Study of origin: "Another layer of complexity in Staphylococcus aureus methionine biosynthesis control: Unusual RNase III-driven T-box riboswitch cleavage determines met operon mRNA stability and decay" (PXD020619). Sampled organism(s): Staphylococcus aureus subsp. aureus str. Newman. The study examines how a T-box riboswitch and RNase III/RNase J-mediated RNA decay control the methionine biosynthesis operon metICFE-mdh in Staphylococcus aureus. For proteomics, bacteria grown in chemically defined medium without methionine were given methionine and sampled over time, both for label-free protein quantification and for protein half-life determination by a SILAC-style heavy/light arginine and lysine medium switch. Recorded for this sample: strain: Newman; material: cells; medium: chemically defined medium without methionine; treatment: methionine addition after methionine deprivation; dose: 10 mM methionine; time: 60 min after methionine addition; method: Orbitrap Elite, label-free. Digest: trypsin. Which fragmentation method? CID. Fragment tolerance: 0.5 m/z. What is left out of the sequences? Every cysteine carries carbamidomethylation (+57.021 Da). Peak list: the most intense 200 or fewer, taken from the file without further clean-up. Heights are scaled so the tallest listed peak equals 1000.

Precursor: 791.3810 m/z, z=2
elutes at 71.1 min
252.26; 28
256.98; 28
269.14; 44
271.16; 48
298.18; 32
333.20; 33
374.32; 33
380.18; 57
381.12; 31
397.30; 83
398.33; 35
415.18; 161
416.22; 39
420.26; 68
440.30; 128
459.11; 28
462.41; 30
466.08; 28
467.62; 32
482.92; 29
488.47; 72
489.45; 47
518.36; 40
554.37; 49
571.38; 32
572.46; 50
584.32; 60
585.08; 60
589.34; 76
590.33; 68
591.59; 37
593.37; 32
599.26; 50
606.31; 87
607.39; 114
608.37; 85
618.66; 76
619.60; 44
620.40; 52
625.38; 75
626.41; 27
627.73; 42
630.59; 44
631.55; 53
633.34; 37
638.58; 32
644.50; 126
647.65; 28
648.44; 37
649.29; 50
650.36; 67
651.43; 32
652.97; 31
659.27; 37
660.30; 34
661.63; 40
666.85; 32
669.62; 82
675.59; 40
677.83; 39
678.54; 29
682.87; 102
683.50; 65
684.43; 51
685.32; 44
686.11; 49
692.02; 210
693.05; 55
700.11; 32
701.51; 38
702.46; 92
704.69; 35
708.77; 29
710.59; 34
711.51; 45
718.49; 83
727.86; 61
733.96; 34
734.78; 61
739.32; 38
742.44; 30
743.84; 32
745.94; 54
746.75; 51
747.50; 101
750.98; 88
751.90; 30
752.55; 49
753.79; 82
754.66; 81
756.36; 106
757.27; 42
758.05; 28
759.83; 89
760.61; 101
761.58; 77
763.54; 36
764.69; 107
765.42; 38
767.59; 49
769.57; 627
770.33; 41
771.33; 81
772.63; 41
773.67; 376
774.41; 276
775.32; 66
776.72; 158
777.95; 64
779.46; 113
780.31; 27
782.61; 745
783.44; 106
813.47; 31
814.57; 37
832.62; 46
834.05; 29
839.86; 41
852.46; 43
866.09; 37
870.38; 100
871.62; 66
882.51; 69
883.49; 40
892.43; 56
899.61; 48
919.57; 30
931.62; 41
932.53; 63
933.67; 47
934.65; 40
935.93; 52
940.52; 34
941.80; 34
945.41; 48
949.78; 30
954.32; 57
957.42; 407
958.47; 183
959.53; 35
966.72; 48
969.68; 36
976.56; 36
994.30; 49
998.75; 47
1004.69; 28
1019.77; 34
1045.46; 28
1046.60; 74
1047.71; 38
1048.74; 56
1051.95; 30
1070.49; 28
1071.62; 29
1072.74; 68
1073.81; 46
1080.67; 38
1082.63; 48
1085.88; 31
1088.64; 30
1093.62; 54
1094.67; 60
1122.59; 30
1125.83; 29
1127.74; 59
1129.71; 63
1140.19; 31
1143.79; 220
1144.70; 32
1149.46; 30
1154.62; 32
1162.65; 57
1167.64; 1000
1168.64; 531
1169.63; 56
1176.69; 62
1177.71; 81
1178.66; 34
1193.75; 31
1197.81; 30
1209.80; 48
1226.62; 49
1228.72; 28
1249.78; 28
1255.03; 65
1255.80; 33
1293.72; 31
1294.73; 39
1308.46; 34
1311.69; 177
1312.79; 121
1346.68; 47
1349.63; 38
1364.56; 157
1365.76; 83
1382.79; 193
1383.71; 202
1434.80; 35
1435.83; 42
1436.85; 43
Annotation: 1167.64 = y10 | 782.61 = precursor-H2O²⁺ | 769.57 = y6 | 1168.64 = y10 isotope | 957.42 = y8 | 692.02 = y13²⁺ | 1383.71 = y13 isotope | 1382.79 = y13 | 1311.69 = y12 | 415.18 = b5 | 1364.56 = b13 | 1312.79 = y12 isotope | 607.39 = b7-H2O | 870.38 = y7 | 606.31 = y5 | 397.30 = b5-H2O | 1365.76 = b13 isotope | 625.38 = b7 | 420.26 = y4 | 1162.65 = b11 | 271.16 = b3 | 1346.68 = b13-H2O | 416.22 = b5 isotope | 976.56 = b10 | 333.20 = y3 | 813.47 = b9 | 626.41 = b7 isotope
Leading candidate: AQAGSPISTYWSDAK
Assignment confidence: 99%
Modifications: none
Molecular formula: C70H104N18O24
Bond coverage: 10 of 14
From protein: Secretory antigen SsaA-like protein (NWMN_0634, A0A0H3K7F5)
Neutral mass: 1580.747 Da
Stretches of unproven order: A1-Q2, G4-S5, P6-I7, A14-K15